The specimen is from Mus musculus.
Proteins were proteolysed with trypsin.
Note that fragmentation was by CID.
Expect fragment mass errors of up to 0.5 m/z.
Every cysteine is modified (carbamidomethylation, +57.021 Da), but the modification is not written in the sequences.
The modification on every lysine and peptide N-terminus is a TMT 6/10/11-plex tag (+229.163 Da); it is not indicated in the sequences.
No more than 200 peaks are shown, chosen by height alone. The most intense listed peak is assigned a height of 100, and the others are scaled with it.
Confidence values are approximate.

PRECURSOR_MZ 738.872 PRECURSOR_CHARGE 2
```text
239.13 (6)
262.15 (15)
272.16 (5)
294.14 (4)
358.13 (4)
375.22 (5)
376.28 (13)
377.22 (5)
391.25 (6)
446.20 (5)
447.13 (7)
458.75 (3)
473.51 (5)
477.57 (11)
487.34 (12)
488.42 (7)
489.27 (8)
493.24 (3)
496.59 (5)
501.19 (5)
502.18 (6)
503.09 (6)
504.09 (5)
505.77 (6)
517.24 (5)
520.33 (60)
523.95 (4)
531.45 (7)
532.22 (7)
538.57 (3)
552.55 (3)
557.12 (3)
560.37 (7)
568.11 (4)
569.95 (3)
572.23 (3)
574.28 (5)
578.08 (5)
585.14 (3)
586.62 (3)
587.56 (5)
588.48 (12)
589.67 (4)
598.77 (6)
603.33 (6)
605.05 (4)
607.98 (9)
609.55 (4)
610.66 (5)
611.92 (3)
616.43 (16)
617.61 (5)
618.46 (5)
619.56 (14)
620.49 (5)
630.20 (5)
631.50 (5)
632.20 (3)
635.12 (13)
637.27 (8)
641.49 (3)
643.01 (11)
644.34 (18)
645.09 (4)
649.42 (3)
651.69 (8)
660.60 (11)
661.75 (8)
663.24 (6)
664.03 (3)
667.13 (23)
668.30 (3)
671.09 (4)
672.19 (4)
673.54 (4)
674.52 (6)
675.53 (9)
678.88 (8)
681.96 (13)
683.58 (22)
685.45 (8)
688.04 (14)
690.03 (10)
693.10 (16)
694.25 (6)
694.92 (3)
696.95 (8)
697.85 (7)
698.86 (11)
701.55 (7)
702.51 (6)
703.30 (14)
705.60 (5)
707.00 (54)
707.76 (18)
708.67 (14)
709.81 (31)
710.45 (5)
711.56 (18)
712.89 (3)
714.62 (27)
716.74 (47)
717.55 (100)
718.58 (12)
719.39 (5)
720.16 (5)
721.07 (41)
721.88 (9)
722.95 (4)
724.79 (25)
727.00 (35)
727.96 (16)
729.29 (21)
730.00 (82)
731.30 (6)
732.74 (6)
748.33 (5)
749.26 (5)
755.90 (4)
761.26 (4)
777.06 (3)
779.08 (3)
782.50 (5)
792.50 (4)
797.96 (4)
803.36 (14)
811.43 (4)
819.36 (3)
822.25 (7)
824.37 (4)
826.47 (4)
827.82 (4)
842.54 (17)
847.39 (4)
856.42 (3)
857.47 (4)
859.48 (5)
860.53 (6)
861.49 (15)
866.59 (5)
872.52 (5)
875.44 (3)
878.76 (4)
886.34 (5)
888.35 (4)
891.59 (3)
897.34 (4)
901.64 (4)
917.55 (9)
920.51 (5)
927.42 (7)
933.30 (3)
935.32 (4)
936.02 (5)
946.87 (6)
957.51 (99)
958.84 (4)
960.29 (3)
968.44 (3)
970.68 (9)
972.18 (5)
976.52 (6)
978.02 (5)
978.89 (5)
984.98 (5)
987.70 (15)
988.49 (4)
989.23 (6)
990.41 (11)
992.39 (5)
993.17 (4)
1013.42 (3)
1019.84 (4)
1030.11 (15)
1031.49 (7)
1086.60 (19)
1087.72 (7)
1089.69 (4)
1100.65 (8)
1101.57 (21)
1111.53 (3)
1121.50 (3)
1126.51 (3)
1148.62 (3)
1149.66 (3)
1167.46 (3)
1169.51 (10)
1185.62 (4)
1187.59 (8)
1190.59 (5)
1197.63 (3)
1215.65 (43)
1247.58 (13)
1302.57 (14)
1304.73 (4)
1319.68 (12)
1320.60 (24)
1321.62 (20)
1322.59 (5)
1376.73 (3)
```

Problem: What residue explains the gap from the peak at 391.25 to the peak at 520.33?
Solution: A gap of 129.08 fits glutamate (E), residue mass 129.04.

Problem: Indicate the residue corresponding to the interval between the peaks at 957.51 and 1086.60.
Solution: The step is 129.09; glutamate (E) has residue mass 129.04 and matches it.

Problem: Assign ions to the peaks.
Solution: 957.51 [b7], 730.00 [prec-H2O++], 520.33 [y4], 1215.65 [b9], 1101.57 [y9-H2O], 1086.60 [b8], 842.54 [b6], 616.43 [b4], 262.15 [y2], 861.49 [y7], 1302.57 [b10], 487.34 [b3], 990.41 [y8], 1087.72 [b8 iso1], 391.25 [y3], 1190.59 [y10], 617.61 [b4 iso1], 1197.63 [b9-H2O]

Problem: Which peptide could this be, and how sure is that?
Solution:
* GAEELLDEESR (99%)

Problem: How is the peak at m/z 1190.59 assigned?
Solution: You are looking at y10 at m/z 1190.59, which corresponds to the last 10 residues (AEELLDEESR), charge 1+.

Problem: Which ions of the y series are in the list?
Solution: y2, y3, y4, y7, y8 and y10.

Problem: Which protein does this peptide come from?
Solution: Coiled-coil domain-containing protein 93 (Ccdc93, Q8R3S9), residues 61 to 71.

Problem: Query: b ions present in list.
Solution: b3, b4, b6, b7, b8, b9 and b10.